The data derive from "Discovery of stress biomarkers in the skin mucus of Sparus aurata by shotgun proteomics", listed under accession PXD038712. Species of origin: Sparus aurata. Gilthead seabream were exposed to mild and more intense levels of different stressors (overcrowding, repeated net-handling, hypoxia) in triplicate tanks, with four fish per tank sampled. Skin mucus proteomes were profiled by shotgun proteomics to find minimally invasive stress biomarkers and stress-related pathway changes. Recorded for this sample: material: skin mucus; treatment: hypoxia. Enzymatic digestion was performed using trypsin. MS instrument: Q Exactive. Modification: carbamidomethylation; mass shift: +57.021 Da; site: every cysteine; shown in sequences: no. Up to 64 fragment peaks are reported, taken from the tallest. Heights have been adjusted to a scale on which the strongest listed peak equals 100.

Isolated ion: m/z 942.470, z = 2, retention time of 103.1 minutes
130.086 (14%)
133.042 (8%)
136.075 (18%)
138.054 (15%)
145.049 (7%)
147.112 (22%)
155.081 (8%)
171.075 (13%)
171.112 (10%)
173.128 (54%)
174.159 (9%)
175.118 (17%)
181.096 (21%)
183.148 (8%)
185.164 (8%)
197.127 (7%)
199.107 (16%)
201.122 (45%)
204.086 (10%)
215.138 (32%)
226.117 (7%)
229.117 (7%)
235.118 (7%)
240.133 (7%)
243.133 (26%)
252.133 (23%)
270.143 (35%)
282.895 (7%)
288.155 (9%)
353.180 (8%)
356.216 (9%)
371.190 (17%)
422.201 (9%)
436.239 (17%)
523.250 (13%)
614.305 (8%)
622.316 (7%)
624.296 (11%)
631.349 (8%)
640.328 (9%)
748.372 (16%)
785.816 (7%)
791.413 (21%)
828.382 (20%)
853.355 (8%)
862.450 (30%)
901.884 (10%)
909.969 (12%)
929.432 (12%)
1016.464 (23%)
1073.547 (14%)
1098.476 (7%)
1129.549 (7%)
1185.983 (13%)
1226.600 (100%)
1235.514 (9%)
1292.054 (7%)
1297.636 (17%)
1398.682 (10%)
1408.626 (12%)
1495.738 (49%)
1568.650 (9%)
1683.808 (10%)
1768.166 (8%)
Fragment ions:
147.112	y1 +K
523.250	y5
624.296	y6 +T
828.382	y8 +GF
929.432	y9 +T
1016.464	y10 +S
1129.549	y11 +I
1226.600	y12 +P
1297.636	y13 +A
1398.682	y14 +T
1495.738	y15 +P
748.372	y15++
1683.808	y17 +ST
201.122	b2 +TV
288.155	b3 +S
130.086	y1-NH3
270.143	b3-H2O
371.190	b4-H2O
640.328	b7-H2O
173.128	a2
171.112	int. TP-CO
181.096	int. TP-H2O
199.107	int. TP
Peptide: TVSTPTAPISTGFTGFGDK - almost certain
Modifications: none; Theoretical neutral mass: 1882.9313 Da; Explained intensity: 53%; Backbone bonds with an ion: 13 of 18; From protein: Nuclear pore complex protein Nup153 (ptdss1b, A0A671U210); Taxon: Sparus aurata; Measured neutral mass: 1882.925 Da; Order not fixed by the main ion series: T1-V2, G12-F13, G15-D18